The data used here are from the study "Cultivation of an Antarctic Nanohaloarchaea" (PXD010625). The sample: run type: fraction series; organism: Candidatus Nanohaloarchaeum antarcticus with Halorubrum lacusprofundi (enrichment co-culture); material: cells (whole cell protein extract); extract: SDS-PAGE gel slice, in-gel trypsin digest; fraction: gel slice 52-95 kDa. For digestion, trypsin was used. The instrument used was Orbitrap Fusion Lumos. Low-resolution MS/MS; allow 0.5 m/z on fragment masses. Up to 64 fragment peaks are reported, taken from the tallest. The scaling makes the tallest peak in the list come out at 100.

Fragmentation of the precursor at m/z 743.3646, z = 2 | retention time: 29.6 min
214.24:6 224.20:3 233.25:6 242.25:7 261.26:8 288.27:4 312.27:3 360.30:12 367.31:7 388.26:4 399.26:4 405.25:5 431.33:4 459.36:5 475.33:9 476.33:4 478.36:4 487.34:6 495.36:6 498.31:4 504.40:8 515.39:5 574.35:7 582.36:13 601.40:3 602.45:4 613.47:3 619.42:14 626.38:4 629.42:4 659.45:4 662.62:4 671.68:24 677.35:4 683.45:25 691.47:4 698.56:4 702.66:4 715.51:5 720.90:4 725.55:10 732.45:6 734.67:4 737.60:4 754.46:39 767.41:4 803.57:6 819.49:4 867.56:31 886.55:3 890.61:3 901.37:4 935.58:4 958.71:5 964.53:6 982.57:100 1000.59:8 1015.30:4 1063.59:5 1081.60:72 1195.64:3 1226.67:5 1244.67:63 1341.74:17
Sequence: (cam)-SPYVDLATSQGYK [0.65]; else something unlisted [0.35]
Neutral mass: 1484.715 Da
Matched peaks:
* 214.24 = a2
* 224.20 = b2-H2O
* 242.25 = b2
* 367.31 = y3
* 405.25 = b3
* 478.36 = y4-NH3
* 495.36 = y4
* 504.40 = b4
* 582.36 = y5
* 601.40 = b5-H2O
* 619.42 = b5
* 671.68 = y12++
* 683.45 = y6
* 732.45 = b6
* 754.46 = y7
* 803.57 = b7
* 867.56 = y8
* 886.55 = b8-H2O
* 964.53 = y9-H2O
* 982.57 = y9
* 1063.59 = y10-H2O
* 1081.60 = y10
* 1226.67 = y11-H2O
* 1244.67 = y11
* 1341.74 = y12